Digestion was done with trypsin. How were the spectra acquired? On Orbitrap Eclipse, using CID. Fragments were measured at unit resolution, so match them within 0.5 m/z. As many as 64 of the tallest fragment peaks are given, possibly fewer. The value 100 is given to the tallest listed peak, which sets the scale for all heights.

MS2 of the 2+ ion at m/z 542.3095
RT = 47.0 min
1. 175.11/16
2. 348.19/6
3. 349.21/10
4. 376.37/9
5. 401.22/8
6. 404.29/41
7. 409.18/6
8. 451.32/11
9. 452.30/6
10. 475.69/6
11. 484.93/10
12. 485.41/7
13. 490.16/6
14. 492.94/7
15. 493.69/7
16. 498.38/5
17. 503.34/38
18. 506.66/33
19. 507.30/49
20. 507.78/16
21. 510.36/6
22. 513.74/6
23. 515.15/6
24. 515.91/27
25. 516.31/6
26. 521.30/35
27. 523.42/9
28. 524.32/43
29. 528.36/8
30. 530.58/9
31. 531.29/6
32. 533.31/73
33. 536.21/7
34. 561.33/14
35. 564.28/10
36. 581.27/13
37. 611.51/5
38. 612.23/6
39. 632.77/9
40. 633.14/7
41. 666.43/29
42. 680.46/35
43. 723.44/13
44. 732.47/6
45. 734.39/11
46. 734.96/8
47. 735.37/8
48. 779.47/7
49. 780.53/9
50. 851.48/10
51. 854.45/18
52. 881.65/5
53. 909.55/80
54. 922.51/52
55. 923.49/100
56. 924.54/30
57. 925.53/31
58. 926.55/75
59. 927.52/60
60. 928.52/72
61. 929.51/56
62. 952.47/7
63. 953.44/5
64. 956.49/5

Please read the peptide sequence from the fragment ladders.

Precursor m/z = 542.3095, charge = 2+, neutral mass = 1082.604 Da.

The y-ion series, read from the C-terminus, with a start of 19.018 (water plus a proton):
y1 175.11: +156.09 = R
y 581.27: +406.16 = a stretch that the mass alone does not identify
y 680.46: +99.19 = V
The last y ion falls 403.15 short of MH+, which corresponds to V with the terminal +304.21

From the N-terminus, the b series, with one proton (1.007) as its origin:
b1 404.29: +403.28 = V with the terminal +304.21
b2 503.34: +99.05 = V
b3 666.43: +163.09 = Y
b4 723.44: +57.01 = G
b5 780.53: +57.09 = G
b6 909.55: +129.02 = E
(MH+ - H2O) less the final b ion: 156.05 = R

The peptide [TMTpro]-VVYGGER is the match, with a theoretical mass of 1082.604 Da.

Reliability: 0.99
Ion assignments: {"b6": 909.55, "p-H2O++": 533.31, "b1": 404.29, "b2": 503.34, "y6": 680.46, "b3": 666.43, "y1": 175.11, "b4": 723.44, "y5": 581.27, "y5-NH3": 564.28, "b5": 780.53, "a1": 376.37, "y4-NH3": 401.22, "b2-H2O": 485.41}